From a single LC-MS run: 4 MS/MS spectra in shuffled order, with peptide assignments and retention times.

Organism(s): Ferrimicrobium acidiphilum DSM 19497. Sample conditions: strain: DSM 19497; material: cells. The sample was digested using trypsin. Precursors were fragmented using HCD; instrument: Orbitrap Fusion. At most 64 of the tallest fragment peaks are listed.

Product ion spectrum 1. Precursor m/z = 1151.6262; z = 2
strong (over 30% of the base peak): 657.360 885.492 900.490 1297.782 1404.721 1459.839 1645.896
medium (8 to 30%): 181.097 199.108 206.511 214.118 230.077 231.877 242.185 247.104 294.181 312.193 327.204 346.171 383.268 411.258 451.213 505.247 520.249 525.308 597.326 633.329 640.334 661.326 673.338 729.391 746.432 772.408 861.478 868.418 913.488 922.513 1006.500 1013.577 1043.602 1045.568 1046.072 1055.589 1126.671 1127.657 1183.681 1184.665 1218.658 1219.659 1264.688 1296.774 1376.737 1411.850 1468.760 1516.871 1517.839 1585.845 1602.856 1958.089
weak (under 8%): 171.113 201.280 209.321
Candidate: IKPPYFPAVIGLYGEPTIVNN
P(correct): 99%
Runners-up: n/a
Identified fragments: b15 1645.896 | y6 657.360 | b13 1459.839 | b12 M+1 1297.782 | b10 1126.671 | y2 247.104 | b9 1013.577 | internal PTI-H2O 294.181 | internal PTI 312.193 | b12 1296.774 | internal PPYF 505.247 | b6 746.432 | internal PTIVN 525.308 | y6-NH3 640.334 | y3 346.171 | internal PPYFPA 673.338 | b11 1183.681 | internal PTIV 411.258 | b14 1516.871 | b17^2+ 922.513 | y2-NH3 230.077 | internal VIGL 383.268 | b2 242.185 | y9 1006.500 | b6-NH3 729.391 | internal IVN 327.204 | b17-H2O^2+ 913.488
Elution time: 45.3 minutes

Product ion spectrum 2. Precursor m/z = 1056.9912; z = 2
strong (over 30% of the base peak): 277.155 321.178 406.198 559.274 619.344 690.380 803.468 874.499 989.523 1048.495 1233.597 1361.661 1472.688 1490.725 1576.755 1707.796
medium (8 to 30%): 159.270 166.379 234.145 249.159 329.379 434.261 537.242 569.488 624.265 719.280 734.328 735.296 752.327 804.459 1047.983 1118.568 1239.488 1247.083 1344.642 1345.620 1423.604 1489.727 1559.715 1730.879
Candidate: YLEMSQQDEN[Deamidated]ALAGQLSSK
P(correct): 99%
Runners-up: n/a
Identified fragments: y7 690.380 | y15 1576.755 | y6 619.344 | y13 1361.661 | b3 406.198 | y12 1233.597 | b2 277.155 | y8 803.468 | y3 321.178 | p-NH3^2+ 1048.495 | y10 989.523 | y14-NH3 1472.688 | y14 M+1 1490.725 | y9 874.499 | y16 1707.796 | y14 1489.727 | a2 249.159 | y4 434.261 | y13-NH3 1344.642 | y11 1118.568 | b4 537.242 | y2 234.145 | y15-NH3 1559.715 | b10 1239.488 | b12 1423.604 | p-H2O^2+ 1047.983 | b6 752.327 | b5 624.265 | b6-NH3 735.296 | b6-H2O 734.328
Elution time: 33.9 minutes

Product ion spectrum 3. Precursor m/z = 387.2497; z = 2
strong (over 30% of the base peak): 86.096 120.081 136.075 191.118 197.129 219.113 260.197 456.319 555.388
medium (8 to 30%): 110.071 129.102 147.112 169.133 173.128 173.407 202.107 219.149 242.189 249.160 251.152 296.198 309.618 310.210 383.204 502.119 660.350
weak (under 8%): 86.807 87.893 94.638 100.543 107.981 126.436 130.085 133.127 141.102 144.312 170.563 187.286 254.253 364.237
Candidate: AFVPVIK
P(correct): 90%
Runners-up: n/a
Identified fragments: a2 191.118 | F immonium 120.081 | y4 456.319 | internal VP 197.129 | b2 219.113 | y2 260.197 | y5 555.388 | L/I immonium 86.096 | internal PVI 310.210 | internal VP-CO 169.133 | y1 147.112 | internal VPV 296.198 | y1-H2O 129.102 | y2-H2O 242.189 | y1-NH3 130.085
Elution time: 28.2 minutes

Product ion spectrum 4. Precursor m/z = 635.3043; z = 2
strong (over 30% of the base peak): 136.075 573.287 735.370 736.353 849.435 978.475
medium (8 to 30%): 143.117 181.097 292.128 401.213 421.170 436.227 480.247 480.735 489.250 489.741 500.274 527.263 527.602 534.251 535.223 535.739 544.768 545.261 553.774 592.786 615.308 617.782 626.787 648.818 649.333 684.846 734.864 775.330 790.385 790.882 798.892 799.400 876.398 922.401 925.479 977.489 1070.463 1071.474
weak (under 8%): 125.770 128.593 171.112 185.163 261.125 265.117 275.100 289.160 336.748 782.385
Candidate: YQQ[Deamidated]LYHFNR
P(correct): 99%
Runners-up: n/a
Identified fragments: y7 978.475 | y5 736.353 | y4 573.287 | y6 849.435 | Y immonium 136.075 | b2 292.128 | b3 421.170 | y8-NH3^2+ 545.261 | p-NH3^2+ 626.787 | y7^2+ 489.741 | y3 436.227 | y8^2+ 553.774 | b4 534.251 | y2 289.160 | b2-NH3 275.100
Elution time: 24.7 minutes